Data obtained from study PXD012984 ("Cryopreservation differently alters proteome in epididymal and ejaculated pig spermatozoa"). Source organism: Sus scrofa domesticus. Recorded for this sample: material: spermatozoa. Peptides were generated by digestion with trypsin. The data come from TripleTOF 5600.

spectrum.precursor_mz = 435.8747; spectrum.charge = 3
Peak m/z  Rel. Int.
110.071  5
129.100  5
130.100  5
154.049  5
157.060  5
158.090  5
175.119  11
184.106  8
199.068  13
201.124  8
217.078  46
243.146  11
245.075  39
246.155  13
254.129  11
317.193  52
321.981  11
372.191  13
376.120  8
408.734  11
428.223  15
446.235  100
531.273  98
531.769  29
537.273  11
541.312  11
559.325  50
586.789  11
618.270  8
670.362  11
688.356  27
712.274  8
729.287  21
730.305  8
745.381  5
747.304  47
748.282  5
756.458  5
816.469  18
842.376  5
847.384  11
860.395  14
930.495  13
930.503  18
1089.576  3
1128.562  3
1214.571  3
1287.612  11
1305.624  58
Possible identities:
#1 DEMNKEIEAAR | 99%
Molecular formula: C52H88N16O21S
Monoisotopic mass: 1304.6031 Da
Error: -0.6 ppm
Matched intensity: 70%
Cleavages seen: 9 of 10
Order taken from the database: D1-E2
Peak annotations: [(158.09, "y1-NH3"), (175.12, "y1"), (217.08, "a2"), (243.15, "internal-NK"), (245.08, "b2"), (246.16, "y2"), (317.19, "y3"), (376.12, "b3"), (408.73, "y7^2"), (428.22, "y4-H2O"), (446.24, "y4"), (531.27, "y9^2"), (541.31, "y5-H2O"), (559.33, "y5"), (586.79, "y10-H2O^2"), (670.36, "y6-H2O"), (688.36, "y6"), (729.29, "b6-H2O"), (747.30, "b6"), (816.47, "y7"), (842.38, "b7-H2O"), (860.40, "b7"), (930.50, "y8")]